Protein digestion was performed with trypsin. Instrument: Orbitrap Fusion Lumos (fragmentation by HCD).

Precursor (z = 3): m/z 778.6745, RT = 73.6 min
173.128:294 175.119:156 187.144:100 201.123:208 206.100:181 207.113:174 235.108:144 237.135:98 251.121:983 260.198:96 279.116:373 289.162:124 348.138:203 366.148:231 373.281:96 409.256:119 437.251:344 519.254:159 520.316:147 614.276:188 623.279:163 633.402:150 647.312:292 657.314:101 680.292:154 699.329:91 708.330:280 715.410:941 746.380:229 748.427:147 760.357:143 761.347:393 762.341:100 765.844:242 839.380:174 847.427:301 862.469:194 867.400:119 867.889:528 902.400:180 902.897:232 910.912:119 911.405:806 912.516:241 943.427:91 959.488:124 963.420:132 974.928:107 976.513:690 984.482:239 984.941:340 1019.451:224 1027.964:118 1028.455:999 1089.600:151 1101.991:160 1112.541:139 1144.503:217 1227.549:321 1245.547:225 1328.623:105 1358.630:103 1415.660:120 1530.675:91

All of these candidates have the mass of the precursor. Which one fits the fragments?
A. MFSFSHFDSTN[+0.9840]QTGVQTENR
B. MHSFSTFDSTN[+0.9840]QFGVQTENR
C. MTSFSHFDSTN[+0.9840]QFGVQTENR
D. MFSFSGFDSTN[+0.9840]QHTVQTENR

Selected: D, MFSFSGFDSTN[+0.9840]QHTVQTENR. Matched ions (b and y): 12 for A, 6 for B, 6 for C and 21 for D.

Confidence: very likely, 90%
Could also be: MFSFSGFDSTNQ[+0.9840]HTVQTENR (long shot, 5%)
Matched peaks, assuming the first: {"173.128": "internal TV-CO", "175.119": "y1", "201.123": "internal TV", "207.113": "internal FS-CO", "235.108": "internal FS", "251.121": "a2", "279.116": "b2", "289.162": "y2", "348.138": "b3-H2O", "366.148": "b3", "519.254": "y4", "647.312": "y5", "699.329": "y12-H2O++", "708.330": "y12++", "746.380": "y6", "765.844": "y13++", "839.380": "y14++", "847.427": "y7", "867.889": "y15++", "902.400": "y16-H2O++", "902.897": "y16-NH3++", "911.405": "y16++", "984.482": "y8", "984.941": "y17++", "1019.451": "y18-H2O++", "1028.455": "y18++", "1101.991": "y19++", "1112.541": "y9", "1328.623": "y11", "1415.660": "y12", "1530.675": "y13"}